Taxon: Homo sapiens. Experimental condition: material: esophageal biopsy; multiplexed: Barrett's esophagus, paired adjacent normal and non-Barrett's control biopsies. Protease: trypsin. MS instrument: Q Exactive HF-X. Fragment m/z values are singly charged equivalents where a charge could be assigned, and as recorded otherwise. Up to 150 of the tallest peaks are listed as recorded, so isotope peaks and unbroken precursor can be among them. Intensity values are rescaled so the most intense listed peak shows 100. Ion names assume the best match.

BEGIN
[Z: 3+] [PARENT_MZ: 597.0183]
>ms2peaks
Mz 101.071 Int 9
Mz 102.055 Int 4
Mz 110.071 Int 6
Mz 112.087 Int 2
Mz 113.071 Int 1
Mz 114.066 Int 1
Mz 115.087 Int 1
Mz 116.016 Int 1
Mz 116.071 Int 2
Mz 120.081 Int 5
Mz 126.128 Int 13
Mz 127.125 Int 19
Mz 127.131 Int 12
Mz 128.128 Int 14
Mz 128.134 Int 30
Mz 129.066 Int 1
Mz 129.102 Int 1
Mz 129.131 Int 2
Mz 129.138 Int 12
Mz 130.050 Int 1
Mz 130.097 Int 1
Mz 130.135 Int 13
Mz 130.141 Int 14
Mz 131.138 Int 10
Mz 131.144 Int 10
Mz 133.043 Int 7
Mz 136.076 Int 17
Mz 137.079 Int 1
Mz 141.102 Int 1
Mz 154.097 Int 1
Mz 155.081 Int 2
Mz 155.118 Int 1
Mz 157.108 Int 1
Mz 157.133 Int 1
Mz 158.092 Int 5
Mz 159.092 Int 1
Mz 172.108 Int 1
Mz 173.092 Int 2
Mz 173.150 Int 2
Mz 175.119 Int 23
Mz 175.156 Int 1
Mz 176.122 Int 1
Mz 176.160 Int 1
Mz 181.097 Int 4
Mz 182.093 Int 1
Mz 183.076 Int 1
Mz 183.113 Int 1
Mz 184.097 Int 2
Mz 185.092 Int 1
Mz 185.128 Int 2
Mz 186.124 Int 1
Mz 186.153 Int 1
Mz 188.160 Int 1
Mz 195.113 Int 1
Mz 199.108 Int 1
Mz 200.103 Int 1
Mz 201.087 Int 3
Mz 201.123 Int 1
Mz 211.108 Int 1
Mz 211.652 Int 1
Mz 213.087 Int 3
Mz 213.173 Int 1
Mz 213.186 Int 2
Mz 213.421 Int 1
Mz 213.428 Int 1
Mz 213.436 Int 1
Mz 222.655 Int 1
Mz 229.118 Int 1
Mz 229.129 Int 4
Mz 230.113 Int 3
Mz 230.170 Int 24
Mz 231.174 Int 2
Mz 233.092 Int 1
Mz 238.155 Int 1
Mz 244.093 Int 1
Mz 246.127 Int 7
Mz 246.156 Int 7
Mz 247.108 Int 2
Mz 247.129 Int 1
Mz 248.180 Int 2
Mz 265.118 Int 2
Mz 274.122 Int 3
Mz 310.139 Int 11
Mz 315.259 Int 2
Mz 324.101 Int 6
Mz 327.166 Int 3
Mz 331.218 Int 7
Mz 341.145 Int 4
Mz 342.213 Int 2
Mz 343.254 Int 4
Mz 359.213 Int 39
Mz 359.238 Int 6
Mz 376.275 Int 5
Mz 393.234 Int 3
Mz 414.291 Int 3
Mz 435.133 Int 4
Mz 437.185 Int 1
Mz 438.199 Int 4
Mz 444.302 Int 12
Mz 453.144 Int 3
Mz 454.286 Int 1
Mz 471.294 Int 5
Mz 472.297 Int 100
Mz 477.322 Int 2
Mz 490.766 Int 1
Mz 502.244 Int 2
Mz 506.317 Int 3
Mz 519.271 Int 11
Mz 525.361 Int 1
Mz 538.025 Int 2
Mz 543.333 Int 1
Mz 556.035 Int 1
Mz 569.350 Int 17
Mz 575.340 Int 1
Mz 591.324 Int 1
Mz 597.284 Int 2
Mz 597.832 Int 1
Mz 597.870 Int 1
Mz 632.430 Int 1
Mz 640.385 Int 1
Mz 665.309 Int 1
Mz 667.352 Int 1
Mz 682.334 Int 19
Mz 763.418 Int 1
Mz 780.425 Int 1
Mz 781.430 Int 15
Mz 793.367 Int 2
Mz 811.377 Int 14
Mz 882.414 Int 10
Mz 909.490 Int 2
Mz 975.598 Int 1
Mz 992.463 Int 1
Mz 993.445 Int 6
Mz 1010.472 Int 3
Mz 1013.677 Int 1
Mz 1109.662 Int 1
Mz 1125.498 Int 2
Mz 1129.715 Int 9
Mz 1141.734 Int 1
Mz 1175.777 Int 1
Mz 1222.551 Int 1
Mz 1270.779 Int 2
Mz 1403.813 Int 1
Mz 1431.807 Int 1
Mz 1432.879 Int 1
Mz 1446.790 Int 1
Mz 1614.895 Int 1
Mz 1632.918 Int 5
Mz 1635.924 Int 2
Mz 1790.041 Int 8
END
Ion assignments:
y1 +R 175.119
y2 +A 246.156
y3 +L 359.238
y4 +C(cam) 519.271
y10 1446.790
b1 +(tmt)-L 343.254
b2 +A 414.291
b3 +E 543.333
b5 +LK(tmt) 1013.677
b6 +Q 1141.734
b7 +E 1270.779
y1-H2O 157.108
y1-NH3 158.092
y2-NH3 229.129
y3-NH3 342.213
y4-NH3 502.244
a1 315.259
immonium Q 101.071
immonium E 102.055
immonium R-NH3 112.087
immonium C(cam) 133.043
whole tag 230.170
tag reporter 126.128
tag reporter 127.125
tag reporter 127.131
tag reporter 128.128
tag reporter 128.134
tag reporter 129.131
tag reporter 129.138
tag reporter 130.135
tag reporter 130.141
tag reporter 131.138
tag reporter 131.144
y1 isotope 176.122
whole tag isotope 231.174
Possible peptides:
1. (tmt)-LAELK(tmt)QEC(cam)LAR	0.90
Mods: a TMT 6/10/11-plex tag on the N-terminus, a TMT 6/10/11-plex tag on K5 and carbamidomethylation on C8; Calculated mass: 1788.0333 Da; Mass error: -0.1 ppm; Intensity explained: 38%; Bonds covered: 9 of 10; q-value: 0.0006; Organism: Homo sapiens; Precursor neutral mass: 1788.033 Da